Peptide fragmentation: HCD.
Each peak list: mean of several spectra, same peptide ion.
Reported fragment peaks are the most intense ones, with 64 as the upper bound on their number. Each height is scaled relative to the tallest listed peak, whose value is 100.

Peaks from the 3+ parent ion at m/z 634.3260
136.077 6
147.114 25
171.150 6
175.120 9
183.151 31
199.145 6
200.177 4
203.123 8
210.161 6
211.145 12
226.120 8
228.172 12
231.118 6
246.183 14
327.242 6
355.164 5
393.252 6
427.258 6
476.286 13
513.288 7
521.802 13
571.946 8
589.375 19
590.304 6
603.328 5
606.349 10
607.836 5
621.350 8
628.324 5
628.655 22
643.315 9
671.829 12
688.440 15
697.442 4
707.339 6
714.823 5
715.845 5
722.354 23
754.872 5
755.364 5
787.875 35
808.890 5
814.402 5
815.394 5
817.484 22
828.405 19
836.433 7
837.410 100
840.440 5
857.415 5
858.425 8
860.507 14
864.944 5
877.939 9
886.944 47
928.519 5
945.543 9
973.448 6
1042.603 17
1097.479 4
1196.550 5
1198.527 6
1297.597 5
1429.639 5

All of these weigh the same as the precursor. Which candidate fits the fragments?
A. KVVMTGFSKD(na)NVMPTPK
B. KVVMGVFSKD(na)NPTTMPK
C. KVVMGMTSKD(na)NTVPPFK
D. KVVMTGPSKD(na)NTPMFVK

It is D, KVVMTGPSKD(na)NTPMFVK. Number of matched b and y ions: 10 for A, 8 for B, 10 for C and 18 for D.

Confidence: 0.99
Fragment annotation: 837.410: y15++; 886.944: y16++; 787.875: y14++; 147.114: y1; 722.354: y13++; 628.655: prec-NH3+++; 828.405: b15++; 246.183: y2; 228.172: b2; 211.145: b2-NH3; 671.829: y12++; 877.939: b16++; 643.315: y11++; 203.123: int. VM-CO; 621.350: y5; 836.433: y7; 393.252: y3; 199.145: int. VV; 171.150: int. VV-CO; 210.161: b2-H2O; 973.448: y8; 231.118: int. VM; 327.242: b3; 590.304: b11++; 755.364: b14++ iso1; 754.872: b14++; 628.324: prec-H2O+++; 200.177: a2